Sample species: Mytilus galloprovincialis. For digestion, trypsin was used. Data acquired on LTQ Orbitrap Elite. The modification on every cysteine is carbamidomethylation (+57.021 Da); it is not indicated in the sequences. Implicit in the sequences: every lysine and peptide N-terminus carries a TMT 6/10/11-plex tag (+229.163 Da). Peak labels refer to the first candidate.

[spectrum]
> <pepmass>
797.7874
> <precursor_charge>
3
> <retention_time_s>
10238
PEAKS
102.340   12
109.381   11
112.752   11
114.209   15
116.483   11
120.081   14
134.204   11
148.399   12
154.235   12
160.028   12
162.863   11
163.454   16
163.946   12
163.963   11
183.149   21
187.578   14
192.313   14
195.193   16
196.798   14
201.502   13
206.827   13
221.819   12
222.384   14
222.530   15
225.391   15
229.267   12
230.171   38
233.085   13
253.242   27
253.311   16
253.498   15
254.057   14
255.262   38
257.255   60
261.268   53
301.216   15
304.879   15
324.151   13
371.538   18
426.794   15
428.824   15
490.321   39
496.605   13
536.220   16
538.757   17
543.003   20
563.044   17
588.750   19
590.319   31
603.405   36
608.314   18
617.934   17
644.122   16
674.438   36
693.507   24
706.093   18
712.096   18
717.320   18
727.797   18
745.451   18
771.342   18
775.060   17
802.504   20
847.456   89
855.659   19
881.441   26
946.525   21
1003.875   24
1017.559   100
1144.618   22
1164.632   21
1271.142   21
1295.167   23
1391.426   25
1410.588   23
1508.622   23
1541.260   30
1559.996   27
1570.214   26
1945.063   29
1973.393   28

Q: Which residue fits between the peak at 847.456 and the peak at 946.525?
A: Subtraction gives 99.069, which matches the residue mass of valine (V) (99.068).

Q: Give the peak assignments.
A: 490.32 [y2 +NK], 603.41 [y3 +L], 674.44 [y4 +A], 802.50 [y5 +Q], 590.32 [b3 +MQT], 847.46 [b6 +ISG], 946.53 [b7 +V], 1017.56 [b8 +A], 1164.63 [b9 +F], 120.08 [imm. F], 230.17 [cleaved tag]

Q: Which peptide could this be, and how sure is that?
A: MQTISGVAFPISQQALNK 99%

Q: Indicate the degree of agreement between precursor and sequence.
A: The mass error is +0.3 ppm, as the calculated m/z is 797.7872.

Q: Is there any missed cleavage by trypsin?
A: No site was missed.

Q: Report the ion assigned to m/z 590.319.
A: m/z 590.319 is due to b3, that is, the first 3 residues (MQT), charge 1+.